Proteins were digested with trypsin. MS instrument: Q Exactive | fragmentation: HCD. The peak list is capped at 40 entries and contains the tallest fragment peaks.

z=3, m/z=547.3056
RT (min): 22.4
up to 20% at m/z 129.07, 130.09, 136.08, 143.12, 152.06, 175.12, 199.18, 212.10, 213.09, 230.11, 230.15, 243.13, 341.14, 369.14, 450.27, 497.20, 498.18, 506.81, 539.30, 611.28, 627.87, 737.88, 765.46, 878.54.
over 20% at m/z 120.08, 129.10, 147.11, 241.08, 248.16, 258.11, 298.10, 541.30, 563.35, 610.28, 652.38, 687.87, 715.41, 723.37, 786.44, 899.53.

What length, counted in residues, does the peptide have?
Peptide length = 15 residues.

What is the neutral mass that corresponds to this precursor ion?
Neutral mass = 3 × (m/z − 1.00728) = 1638.895 Da.

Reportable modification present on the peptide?
Modifications to report: none.

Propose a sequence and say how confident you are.
QEGAELLLAPRVDTK
Reliability: 0.99

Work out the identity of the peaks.
129.07 (GA internal), 129.10 (y1-H2O+), 130.09 (y1-NH3+), 147.11 (y1+), 230.11 (a2+), 230.15 (y2-H2O+), 241.08 (b2-NH3+), 243.13 (EL internal), 248.16 (y2+), 258.11 (b2+), 298.10 (b3-NH3+), 369.14 (b4-NH3+), 450.27 (y8++), 497.20 (b5-H2O+), 498.18 (b5-NH3+), 506.81 (y9++), 541.30 (precursor-H2O+++), 563.35 (y10++), 610.28 (b6-H2O+), 627.87 (y11++), 687.87 (b13-H2O++), 715.41 (y6+), 723.37 (b7-H2O+), 786.44 (y7+), 899.53 (y8+)

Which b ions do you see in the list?
b2.

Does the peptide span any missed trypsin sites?
n = 1; after R11.

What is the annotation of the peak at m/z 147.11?
m/z 147.11 = y1+; the last residue (K), charge 1+.

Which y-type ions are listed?
y1, y2, y6, y7, y8, y9, y10 and y11.